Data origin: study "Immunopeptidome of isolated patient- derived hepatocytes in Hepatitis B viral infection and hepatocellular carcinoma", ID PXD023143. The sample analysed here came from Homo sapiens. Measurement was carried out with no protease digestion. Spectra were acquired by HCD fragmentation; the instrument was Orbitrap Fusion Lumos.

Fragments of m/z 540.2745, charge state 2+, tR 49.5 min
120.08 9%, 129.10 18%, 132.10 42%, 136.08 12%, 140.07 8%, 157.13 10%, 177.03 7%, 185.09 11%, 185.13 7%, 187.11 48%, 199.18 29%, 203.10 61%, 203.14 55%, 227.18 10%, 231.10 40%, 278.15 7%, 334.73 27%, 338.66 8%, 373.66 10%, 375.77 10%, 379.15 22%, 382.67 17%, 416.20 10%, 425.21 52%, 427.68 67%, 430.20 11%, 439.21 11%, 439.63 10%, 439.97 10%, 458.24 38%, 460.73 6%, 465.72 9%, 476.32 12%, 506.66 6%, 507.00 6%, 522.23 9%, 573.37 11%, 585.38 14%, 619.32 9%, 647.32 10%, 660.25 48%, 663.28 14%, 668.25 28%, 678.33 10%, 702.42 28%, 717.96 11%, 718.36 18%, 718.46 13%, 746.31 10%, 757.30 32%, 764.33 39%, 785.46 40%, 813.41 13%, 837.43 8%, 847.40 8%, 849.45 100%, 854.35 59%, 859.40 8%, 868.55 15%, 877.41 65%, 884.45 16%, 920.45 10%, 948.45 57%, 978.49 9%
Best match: TEM(ox)ERTLAL
Confidence: 0.99
PTMs: oxidation on M3; Calculated mass: 1078.5329 Da; Bond coverage: 8 of 8; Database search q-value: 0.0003; Measured neutral mass: 1078.534 Da
Assigned peaks:
849.45 → y7+
877.41 → b7+
203.10 → a2+
948.45 → b8+
203.14 → y2+
132.10 → y1+
785.46 → y7-CH4SO+
231.10 → b2+
764.33 → b6+
702.42 → y6+
382.67 → b6++
884.45 → b8-CH4SO+
663.28 → b5+
813.41 → b7-CH4SO+
573.37 → y5+
430.20 → b7-H2O++
439.21 → b7++
920.45 → a8+
373.66 → b6-H2O++
746.31 → b6-H2O+
465.72 → b8-H2O++
978.49 → y8+
859.40 → b7-H2O+
185.13 → y2-H2O+